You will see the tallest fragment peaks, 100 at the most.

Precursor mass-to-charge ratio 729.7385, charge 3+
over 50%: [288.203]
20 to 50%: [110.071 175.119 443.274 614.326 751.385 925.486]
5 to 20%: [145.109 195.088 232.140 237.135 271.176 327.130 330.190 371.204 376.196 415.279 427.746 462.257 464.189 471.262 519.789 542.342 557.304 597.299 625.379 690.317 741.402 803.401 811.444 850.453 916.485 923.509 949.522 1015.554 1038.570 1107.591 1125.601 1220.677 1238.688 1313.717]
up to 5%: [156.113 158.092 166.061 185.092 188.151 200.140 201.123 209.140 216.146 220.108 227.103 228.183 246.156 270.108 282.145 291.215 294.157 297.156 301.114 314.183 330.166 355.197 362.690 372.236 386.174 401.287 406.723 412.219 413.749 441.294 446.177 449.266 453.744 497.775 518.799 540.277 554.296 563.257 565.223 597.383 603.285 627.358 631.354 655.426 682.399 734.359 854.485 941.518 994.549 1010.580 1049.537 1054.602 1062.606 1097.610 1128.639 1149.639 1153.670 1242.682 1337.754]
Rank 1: (ac)-AAPAK(itraq4)GENLSLVVHGPGDIR (99%)
Modified residues: acetylation on the N-terminus and an iTRAQ 4-plex tag on K5
Error: +0.3 ppm
Explained intensity: 64%
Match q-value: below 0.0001
Residues whose order the peaks leave open: A1-A2, A4-K5, P16-D18
Peak identities: 110.071 (imm(H)); 145.109 (cleaved tag); 158.092 (y1-NH3); 175.119 (y1); 185.092 (b2); 195.088 (internal-HG); 201.123 (internal-LS); 209.140 (internal-VH-CO); 237.135 (internal-VH); 270.108 (internal-PGD); 271.176 (y2-NH3); 282.145 (b3); 288.203 (y2); 294.157 (internal-VHG); 301.114 (internal-GEN); 327.130 (internal-GPGD); 376.196 (y7++); 441.294 (internal-PAK(itraq4)); 519.789 (b9++); 540.277 (y5-NH3); 554.296 (b10-H2O++); 557.304 (y5); 597.299 (y6-NH3); 597.383 (a5); 614.326 (y6); 625.379 (b5); 627.358 (internal-PAK(itraq4)GE); 682.399 (b6); 734.359 (y7-NH3); 741.402 (internal-PAK(itraq4)GEN); 751.385 (y7); 811.444 (b7); 850.453 (y8); 925.486 (b8); 949.522 (y9); 1010.580 (a9); 1038.570 (b9); 1062.606 (y10); 1097.610 (a10); 1107.591 (b10-H2O); 1125.601 (b10); 1149.639 (y11); 1220.677 (b11-H2O); 1238.688 (b11); 1337.754 (b12)

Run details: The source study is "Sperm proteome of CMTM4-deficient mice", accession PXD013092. Sample from Mus musculus. The enzyme used for digestion was trypsin. Instrument of acquisition: Q Exactive.